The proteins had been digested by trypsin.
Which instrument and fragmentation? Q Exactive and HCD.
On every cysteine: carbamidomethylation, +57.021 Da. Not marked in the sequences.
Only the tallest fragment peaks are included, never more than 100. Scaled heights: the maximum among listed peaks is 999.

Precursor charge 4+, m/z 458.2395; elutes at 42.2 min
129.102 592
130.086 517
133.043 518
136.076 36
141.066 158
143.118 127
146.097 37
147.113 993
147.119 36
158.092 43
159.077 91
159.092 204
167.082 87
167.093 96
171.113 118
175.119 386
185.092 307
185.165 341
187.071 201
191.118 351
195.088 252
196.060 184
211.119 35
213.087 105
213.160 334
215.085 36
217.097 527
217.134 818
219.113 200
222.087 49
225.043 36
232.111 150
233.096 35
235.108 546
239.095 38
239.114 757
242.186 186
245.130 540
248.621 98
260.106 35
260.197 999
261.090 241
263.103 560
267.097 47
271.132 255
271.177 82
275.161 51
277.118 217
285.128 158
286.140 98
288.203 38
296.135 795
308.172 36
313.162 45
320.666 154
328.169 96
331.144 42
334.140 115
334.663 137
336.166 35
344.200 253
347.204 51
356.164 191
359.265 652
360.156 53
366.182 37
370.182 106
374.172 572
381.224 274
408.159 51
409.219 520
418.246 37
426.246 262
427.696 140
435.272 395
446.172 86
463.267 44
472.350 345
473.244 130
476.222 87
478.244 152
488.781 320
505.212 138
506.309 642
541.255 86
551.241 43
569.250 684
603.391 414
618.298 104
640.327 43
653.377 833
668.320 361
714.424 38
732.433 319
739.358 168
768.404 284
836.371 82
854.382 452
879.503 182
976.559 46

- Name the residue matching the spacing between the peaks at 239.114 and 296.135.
  The residue matching the gap of 57.021 is glycine (G), residue mass 57.021.

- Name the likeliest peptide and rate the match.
  THGICVADPFEMIVLK
Confidence: 99%

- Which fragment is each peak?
  147.113 y1, 260.197 y2, 359.265 y3, 472.350 y4, 603.391 y5, 732.433 y6, 879.503 y7, 976.559 y8, 488.781 y8(2+), 239.114 b2, 296.135 b3, 409.219 b4, 569.250 b5, 285.128 b5(2+), 668.320 b6, 334.663 b6(2+), 739.358 b7, 370.182 b7(2+), 854.382 b8, 427.696 b8(2+), 476.222 b9(2+), 129.102 y1-H2O, 130.086 y1-NH3, 242.186 y2-H2O, 714.424 y6-H2O, 551.241 b5-H2O, 836.371 b8-H2O, 211.119 a2, 381.224 a4, 541.255 a5, 640.327 a6, 286.140 internal-VAD, 308.172 internal-HGI, 331.144 internal-GIC, 344.200 internal-MIV, 360.156 internal-DPF, 374.172 internal-PFE, 408.159 internal-FEM, 446.172 internal-CVAD, 473.244 internal-EMIV, 505.212 internal-PFEM, 618.298 internal-PFEMI, 133.043 immonium C(cam)

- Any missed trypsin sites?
  None present.

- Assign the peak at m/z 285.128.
  That's b5(2+) at m/z 285.128, in other words the first 5 residues (THGIC), charge 2+.

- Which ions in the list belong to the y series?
  y1, y2, y3, y4, y5, y6, y7 and y8.